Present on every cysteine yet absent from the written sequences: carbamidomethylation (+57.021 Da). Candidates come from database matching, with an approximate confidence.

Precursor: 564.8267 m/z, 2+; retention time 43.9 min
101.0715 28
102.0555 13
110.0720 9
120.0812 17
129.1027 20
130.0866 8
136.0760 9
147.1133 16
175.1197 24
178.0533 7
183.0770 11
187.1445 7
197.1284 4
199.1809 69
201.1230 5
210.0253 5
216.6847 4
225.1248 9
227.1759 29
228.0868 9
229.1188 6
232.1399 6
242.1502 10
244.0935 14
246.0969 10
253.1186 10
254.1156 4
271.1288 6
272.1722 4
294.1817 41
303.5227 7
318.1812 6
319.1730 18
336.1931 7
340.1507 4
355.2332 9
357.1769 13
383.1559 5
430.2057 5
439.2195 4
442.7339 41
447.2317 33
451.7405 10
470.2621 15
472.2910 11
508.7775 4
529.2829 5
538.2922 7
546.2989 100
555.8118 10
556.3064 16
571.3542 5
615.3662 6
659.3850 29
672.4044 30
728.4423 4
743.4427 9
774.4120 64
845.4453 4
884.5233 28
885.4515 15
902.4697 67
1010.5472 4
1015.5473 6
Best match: LLQDIVQSGR
Match confidence: 0.99
Also possible: n/a
Modifications: none; Elemental formula: C48H85N15O16; Precursor mass error: +7.9 ppm; Backbone bonds with an ion: 9 of 9; Protein: Putative dehydrogenase (DFP98_105143, A0A3D9KH04); Protein positions: 135-144
Peak assignments:
101.0715 28 immonium Q
102.0555 13 unknown
110.0720 9 unknown
120.0812 17 unknown
129.1027 20 unknown
130.0866 8 unknown
136.0760 9 unknown
147.1133 16 unknown
175.1197 24 y1
178.0533 7 unknown
183.0770 11 unknown
187.1445 7 unknown
197.1284 4 unknown
199.1809 69 a2
201.1230 5 int(DI-CO)
210.0253 5 unknown
216.6847 4 unknown
225.1248 9 unknown
227.1759 29 b2
228.0868 9 unknown
229.1188 6 int(DI)
232.1399 6 y2
242.1502 10 int(LQ)
244.0935 14 int(QD)
246.0969 10 unknown
253.1186 10 unknown
254.1156 4 unknown
271.1288 6 unknown
272.1722 4 unknown
294.1817 41 unknown
303.5227 7 unknown
318.1812 6 unknown
319.1730 18 y3
336.1931 7 unknown
340.1507 4 unknown
355.2332 9 b3
357.1769 13 int(LQD)
383.1559 5 unknown
430.2057 5 y4-NH3
439.2195 4 unknown
442.7339 41 y8-H2O++
447.2317 33 y4
451.7405 10 y8++
470.2621 15 b4
472.2910 11 unknown
508.7775 4 unknown
529.2829 5 unknown
538.2922 7 unknown
546.2989 100 y5
555.8118 10 unknown
556.3064 16 p-NH3++
571.3542 5 unknown
615.3662 6 unknown
659.3850 29 y6
672.4044 30 unknown
728.4423 4 unknown
743.4427 9 unknown
774.4120 64 y7
845.4453 4 unknown
884.5233 28 unknown
885.4515 15 y8-NH3
902.4697 67 y8
1010.5472 4 unknown
1015.5473 6 y9

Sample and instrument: Taxonomy: Cohnella sp. The sample: strain: 56 VKM B-36720; genome: JAZDQE000000000; material: culture supernatant (secretome); extract: in-gel tryptic digest. The peptides result from digestion with trypsin. Instrument: Q Exactive HF (fragmentation by HCD).